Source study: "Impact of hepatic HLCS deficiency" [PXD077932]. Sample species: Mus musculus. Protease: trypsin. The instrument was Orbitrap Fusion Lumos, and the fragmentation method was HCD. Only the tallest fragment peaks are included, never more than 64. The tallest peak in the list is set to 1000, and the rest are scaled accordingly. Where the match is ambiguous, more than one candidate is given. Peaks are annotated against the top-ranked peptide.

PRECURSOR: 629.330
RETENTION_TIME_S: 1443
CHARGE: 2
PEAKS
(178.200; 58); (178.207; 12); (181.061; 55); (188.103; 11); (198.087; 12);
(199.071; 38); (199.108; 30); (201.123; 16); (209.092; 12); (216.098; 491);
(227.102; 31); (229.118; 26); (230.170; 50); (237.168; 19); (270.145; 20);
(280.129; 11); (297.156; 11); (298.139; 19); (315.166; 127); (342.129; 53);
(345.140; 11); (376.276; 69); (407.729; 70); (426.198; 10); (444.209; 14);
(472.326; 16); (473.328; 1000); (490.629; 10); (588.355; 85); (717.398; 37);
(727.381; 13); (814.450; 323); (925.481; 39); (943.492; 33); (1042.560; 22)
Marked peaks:
376.276 → y1 +K[TMT6plex]
473.328 → y2 +P
588.355 → y3 +D
717.398 → y4 +E
814.450 → y5 +P
407.729 → y5++
943.492 → y6 +E
1042.560 → y7 +V
216.098 → b2 +SQ
315.166 → b3 +V
444.209 → b4 +E
925.481 → y6-H2O
198.087 → b2-H2O
199.071 → b2-NH3
297.156 → b3-H2O
298.139 → b3-NH3
426.198 → b4-H2O
188.103 → a2
199.108 → int. EP-CO
201.123 → int. VE-CO
209.092 → int. EP-H2O
227.102 → int. EP
229.118 → int. VE
342.129 → int. PED
230.170 → whole tag
Candidate sequences:
  SQVEPEDPK[TMT6plex] (confidence 0.99)
Calculated monoisotopic mass: 1256.6451 Da | Bond coverage: 7 of 8 | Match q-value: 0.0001 | From protein: Opioid growth factor receptor (Ogfr, Q99PG2) | Taxon: Mus musculus